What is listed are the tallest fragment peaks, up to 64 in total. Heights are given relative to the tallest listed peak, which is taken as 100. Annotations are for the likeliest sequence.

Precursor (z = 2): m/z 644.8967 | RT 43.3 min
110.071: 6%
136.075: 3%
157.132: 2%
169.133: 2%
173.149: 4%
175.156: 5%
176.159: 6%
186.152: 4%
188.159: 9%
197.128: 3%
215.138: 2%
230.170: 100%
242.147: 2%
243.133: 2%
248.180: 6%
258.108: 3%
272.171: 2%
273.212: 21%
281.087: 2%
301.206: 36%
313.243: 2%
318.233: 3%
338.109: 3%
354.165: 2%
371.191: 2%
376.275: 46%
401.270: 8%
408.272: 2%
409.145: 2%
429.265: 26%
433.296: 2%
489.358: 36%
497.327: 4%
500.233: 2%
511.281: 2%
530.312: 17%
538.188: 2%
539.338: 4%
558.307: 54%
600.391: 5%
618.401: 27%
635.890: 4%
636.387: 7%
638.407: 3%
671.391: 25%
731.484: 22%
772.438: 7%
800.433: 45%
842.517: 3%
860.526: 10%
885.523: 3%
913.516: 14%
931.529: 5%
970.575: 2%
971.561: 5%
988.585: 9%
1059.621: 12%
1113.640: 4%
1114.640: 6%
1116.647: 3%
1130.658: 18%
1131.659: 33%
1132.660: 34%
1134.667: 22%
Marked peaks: 376.275 [y1 +K[+229.1629]], 489.358 [y2 +L], 618.401 [y3 +E], 731.484 [y4 +I], 860.526 [y5 +E], 988.585 [y6 +Q], 301.206 [b1 +[+229.1629]-A], 429.265 [b2 +Q], 558.307 [b3 +E], 671.391 [b4 +I], 800.433 [b5 +E], 913.516 [b6 +L], 600.391 [y3-H2O], 842.517 [y5-H2O], 970.575 [y6-H2O], 971.561 [y6-NH3], 273.212 [a1], 401.270 [a2], 530.312 [a3], 772.438 [a5], 885.523 [a6], 635.890 [parent-H2O²⁺], 636.387 [parent-NH3²⁺], 215.138 [EI-CO internal], 243.133 [EI internal], 258.108 [QE internal], 371.191 [QEI internal], 500.233 [QEIE internal], 230.170 [intact tag]
Top hit: [+229.1629]-AQEIELK[+229.1629] - 0.99
Modifications: a TMT 6/10/11-plex tag on the N-terminus and a TMT 6/10/11-plex tag on K7
Elemental formula: C52[13C]8H103N11[15N]2O17
Theoretical neutral mass: 1287.7804 Da
Precursor error: -1.2 ppm
Matched intensity: 71%
Backbone bonds with an ion: 6 of 6
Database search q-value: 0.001

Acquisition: The digestion used trypsin.